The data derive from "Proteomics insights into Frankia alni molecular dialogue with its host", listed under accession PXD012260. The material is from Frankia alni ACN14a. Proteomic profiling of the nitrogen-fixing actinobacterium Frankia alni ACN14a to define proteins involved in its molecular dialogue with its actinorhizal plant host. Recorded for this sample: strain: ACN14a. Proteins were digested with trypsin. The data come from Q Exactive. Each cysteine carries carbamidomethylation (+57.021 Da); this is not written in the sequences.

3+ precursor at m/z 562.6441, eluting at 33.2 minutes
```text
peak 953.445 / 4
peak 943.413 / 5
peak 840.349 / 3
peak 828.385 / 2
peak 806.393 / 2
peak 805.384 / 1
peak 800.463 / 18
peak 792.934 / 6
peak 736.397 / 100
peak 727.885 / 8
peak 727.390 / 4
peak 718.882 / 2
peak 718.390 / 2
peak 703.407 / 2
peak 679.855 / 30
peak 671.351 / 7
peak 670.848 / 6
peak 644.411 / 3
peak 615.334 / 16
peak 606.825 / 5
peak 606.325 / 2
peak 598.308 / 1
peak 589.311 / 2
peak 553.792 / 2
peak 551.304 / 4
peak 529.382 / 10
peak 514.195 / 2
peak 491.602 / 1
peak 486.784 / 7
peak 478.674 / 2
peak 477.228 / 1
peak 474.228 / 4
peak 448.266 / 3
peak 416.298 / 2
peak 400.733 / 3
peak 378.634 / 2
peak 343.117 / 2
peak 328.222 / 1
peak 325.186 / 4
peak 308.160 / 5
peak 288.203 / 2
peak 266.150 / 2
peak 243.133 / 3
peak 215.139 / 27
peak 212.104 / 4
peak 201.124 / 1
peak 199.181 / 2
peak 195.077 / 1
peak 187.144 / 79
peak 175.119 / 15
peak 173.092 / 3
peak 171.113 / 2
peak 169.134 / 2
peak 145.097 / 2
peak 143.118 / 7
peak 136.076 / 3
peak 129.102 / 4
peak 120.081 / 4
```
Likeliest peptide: TLLEQEGRDDLKLR
Probability correct: 0.99
Modified residues: none
Error: -0.2 ppm
From protein: Core domain-containing protein (FRAAL5127, Q0RFH6)
Protein's organism: Frankia alni
Measured neutral mass: 1684.910 Da
Order taken from the database: G7-D9
What each peak is: y12^2 (736.397); a2 (187.144); y11^2 (679.855); b2 (215.139); y10^2 (615.334); y1 (175.119); y4 (529.382); y12-NH3^2 (727.885); y11-H2O^2 iso1 (671.351); y8^2 (486.784); y13^2 (792.934); y11-H2O^2 (670.848); y10-NH3^2 (606.825); y12-H2O^2 (727.390); y9^2 (551.304); internal LE (243.133); y5 (644.411); y10-H2O^2 (606.325); y2 (288.203); y3 (416.298); b3 (328.222)